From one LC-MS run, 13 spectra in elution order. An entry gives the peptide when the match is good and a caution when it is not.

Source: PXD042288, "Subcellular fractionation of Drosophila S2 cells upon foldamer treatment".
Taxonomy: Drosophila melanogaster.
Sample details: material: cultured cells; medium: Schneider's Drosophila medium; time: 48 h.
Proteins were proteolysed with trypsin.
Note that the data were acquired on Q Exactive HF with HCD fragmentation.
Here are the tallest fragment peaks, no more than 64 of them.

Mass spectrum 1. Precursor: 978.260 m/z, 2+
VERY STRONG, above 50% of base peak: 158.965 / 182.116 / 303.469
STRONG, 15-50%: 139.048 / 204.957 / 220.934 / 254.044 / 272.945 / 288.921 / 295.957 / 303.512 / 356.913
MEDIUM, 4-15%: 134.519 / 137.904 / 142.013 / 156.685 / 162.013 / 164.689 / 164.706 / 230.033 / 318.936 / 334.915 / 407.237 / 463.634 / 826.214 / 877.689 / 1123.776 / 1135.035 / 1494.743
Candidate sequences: unknown

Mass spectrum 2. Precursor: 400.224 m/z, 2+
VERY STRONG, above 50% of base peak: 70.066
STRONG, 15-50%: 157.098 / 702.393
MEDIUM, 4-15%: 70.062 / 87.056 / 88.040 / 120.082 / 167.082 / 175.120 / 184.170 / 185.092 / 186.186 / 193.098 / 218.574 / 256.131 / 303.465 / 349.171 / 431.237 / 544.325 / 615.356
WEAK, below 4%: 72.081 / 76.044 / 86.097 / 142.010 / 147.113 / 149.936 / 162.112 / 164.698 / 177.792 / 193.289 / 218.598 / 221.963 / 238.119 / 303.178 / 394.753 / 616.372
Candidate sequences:
1) PSAIQQR: 90%
Peak identities: 70.07 (Imm-P); 86.10 (Imm-L/I); 157.10 (a(2)); 167.08 (b(2)-H2O); 175.12 (y(1)); 185.09 (b(2)); 238.12 (b(3)-H2O); 256.13 (b(3)); 303.18 (y(2)); 431.24 (y(3)); 544.33 (y(4)); 615.36 (y(5)); 702.39 (y(6))

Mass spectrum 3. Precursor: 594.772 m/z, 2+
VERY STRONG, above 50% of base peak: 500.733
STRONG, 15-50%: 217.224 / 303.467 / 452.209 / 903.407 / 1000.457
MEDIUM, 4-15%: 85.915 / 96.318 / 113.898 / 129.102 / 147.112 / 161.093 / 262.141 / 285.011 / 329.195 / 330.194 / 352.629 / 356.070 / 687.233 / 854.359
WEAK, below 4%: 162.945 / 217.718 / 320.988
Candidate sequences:
1) TSPPEAGESADK: 80%
Peak identities: 129.10 (y(1)-H2O); 147.11 (y(1)); 161.09 (a(2)); 262.14 (y(2)); 452.21 (y(9)^2); 500.73 (y(10)^2); 903.41 (y(9)); 1000.46 (y(10))

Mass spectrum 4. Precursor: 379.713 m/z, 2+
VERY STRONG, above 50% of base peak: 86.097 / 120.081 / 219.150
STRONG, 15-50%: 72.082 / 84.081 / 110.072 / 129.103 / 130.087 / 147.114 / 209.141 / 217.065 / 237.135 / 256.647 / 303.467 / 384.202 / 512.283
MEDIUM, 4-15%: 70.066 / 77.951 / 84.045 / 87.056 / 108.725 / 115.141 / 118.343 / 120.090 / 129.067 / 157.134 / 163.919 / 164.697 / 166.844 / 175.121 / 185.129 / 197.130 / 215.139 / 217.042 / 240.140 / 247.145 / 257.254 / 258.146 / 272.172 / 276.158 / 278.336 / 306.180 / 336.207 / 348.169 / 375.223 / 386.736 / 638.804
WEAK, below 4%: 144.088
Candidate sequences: no peptide assigned

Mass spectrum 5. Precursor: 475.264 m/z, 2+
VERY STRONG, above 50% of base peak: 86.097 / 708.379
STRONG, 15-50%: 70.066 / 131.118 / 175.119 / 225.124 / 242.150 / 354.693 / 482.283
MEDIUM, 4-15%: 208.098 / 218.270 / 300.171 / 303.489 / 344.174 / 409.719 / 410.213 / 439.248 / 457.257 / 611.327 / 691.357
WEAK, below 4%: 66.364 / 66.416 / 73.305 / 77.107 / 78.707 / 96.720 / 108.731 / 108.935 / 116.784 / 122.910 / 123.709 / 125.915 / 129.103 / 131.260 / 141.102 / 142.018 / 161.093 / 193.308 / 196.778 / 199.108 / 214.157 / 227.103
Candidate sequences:
1) LQPEGLHR: 75%
Peak identities: 70.07 (Imm-P); 86.10 (Imm-L/I); 175.12 (y(1)); 199.11 (int(PE-CO)); 214.16 (a(2)); 225.12 (b(2)-NH3); 227.10 (int(PE)); 242.15 (b(2)); 354.69 (y(6)^2); 409.72 (y(7)-H2O^2); 410.21 (y(7)-NH3^2); 482.28 (y(4)); 611.33 (y(5)); 691.36 (y(6)-NH3); 708.38 (y(6))

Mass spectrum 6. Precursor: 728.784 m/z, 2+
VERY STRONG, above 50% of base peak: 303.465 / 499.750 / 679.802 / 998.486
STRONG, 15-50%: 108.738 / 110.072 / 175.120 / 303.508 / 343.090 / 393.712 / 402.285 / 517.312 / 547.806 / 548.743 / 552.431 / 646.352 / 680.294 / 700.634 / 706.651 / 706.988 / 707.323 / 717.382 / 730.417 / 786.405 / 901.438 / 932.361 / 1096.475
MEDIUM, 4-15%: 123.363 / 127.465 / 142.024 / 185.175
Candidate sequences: unidentified

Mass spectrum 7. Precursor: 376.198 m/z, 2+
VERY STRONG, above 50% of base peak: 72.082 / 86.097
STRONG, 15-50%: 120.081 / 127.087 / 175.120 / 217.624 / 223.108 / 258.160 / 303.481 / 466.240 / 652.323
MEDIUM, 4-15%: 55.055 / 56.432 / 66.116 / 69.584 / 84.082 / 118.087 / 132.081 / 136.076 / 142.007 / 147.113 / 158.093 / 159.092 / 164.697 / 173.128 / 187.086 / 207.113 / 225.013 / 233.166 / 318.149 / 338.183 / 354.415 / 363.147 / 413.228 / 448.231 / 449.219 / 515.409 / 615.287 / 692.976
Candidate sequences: no peptide assigned

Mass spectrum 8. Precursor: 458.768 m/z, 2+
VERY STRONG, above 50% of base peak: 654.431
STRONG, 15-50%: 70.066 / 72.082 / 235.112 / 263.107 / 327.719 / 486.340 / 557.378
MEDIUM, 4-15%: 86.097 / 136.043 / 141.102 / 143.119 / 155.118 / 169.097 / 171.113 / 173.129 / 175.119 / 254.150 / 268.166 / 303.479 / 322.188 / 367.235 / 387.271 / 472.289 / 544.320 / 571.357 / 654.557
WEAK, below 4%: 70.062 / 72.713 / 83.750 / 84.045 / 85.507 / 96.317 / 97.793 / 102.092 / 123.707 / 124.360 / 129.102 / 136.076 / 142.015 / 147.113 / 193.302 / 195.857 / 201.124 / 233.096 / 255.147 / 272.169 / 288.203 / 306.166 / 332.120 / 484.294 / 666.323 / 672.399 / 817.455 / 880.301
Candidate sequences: no peptide assigned

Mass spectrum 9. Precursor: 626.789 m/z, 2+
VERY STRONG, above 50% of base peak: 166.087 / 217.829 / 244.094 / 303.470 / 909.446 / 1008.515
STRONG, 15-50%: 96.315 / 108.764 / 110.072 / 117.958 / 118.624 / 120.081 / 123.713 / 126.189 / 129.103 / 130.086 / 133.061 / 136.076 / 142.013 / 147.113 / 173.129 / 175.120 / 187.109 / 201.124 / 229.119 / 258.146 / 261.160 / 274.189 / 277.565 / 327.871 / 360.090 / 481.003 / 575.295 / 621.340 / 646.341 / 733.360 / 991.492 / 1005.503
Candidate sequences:
1) LSGDM(ox)SAWDVR: 85%
Peak identities: 173.13 (a(2)); 175.12 (y(1)); 201.12 (b(2)); 258.15 (b(3)); 274.19 (y(2)); 575.30 (y(4)); 733.36 (y(6))

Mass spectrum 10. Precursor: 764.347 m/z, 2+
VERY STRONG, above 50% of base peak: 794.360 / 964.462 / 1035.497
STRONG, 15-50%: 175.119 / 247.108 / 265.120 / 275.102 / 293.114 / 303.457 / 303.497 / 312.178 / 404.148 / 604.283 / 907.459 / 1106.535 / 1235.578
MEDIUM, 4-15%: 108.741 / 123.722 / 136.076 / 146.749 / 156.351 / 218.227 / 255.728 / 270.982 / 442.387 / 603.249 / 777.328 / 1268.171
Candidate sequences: no peptide assigned

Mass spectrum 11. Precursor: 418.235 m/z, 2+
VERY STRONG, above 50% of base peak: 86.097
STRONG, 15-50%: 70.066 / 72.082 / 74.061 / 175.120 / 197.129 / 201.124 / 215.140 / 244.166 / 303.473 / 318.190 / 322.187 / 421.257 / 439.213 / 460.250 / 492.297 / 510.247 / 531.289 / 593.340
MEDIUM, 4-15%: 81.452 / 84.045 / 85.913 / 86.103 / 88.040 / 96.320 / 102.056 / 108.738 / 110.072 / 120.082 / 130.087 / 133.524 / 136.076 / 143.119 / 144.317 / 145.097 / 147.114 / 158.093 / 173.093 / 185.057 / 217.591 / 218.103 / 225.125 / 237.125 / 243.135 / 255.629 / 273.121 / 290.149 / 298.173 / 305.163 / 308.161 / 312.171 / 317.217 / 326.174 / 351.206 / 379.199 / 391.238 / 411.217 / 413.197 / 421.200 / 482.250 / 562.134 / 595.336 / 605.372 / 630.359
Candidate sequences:
1) ELTAVFR: 80%
Peak identities: 72.08 (Imm-V); 74.06 (Imm-T); 84.05 (Imm-E-H2O); 86.10 (Imm-L/I); 102.06 (a(1)); 120.08 (Imm-F); 145.10 (int(TA-CO)); 158.09 (y(1)-NH3); 173.09 (int(TA)); 175.12 (y(1)); 215.14 (a(2)); 225.13 (b(2)-H2O); 243.14 (b(2)); 305.16 (y(2)-NH3); 322.19 (y(2)); 326.17 (b(3)-H2O); 421.26 (y(3)); 492.30 (y(4)); 593.34 (y(5))

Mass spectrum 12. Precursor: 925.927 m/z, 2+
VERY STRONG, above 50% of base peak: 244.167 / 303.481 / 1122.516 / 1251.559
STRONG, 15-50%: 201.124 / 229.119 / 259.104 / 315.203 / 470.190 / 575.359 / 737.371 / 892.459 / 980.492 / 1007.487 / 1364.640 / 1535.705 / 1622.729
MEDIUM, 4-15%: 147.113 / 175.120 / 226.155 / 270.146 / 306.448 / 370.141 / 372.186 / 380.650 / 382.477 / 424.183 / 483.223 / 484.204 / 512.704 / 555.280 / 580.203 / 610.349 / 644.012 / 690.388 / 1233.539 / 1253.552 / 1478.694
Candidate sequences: no reliable match

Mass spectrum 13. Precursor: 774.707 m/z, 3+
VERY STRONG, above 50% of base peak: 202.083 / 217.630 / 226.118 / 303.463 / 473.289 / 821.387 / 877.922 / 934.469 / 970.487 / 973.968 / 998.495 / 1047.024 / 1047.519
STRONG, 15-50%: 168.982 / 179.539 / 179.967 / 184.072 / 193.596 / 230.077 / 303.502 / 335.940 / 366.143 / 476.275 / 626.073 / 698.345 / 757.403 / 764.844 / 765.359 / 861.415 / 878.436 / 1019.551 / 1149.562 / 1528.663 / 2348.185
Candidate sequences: unassigned